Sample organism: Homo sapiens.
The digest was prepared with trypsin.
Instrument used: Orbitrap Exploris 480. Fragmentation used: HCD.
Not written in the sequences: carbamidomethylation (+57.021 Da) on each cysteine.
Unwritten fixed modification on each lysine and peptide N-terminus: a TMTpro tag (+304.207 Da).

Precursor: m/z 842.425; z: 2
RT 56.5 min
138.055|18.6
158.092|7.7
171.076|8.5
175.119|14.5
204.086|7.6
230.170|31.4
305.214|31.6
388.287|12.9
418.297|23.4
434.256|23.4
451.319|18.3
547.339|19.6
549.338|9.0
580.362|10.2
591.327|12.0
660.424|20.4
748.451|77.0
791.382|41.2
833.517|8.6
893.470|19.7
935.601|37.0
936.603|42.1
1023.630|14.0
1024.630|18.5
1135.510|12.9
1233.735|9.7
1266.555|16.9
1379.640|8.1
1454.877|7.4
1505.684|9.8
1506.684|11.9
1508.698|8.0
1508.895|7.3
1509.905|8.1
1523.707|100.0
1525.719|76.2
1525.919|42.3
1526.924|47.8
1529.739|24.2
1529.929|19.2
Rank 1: LMTQDCLQQSR (prob. 90%)
Mods: only the fixed ones
Formula: C62[13C]7H119N19[15N]2O23S2
Calculated mass: 1682.8405 Da
Share of listed intensity explained: 19%
Cleavages seen: 4 of 10
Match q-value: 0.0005
Source protein: Coagulation factor VII (F7, P08709)
Peak annotations: 791.38 is y6, 305.21 is cleaved tag, 418.30 is b1, 893.47 is b5, 1266.56 is y10, 175.12 is y1, 1135.51 is y9, 549.34 is b2, 158.09 is y1-NH3